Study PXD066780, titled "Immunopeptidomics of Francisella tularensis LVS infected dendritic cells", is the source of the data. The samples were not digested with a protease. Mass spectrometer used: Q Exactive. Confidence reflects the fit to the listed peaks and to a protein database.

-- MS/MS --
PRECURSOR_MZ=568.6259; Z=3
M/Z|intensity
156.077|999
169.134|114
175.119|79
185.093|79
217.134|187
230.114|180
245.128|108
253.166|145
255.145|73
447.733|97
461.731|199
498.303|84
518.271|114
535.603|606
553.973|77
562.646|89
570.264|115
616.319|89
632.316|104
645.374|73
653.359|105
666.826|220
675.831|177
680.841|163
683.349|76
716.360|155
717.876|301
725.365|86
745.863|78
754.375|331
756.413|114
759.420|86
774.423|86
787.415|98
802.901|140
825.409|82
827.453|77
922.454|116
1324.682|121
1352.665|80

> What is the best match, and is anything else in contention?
{"VPFETRGPHINNSVH": 0.99}

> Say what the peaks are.
y1 156.077 | a2 169.134 | y2 255.145 | y14^3+ 535.603 | y5 570.264 | y11^2+ 616.319 | y12^2+ 680.841 | y6 683.349 | b13-H2O^2+ 716.360 | b13^2+ 725.365 | y13-NH3^2+ 745.863 | y13^2+ 754.375 | a7 759.420 | b7 787.415 | y14^2+ 802.901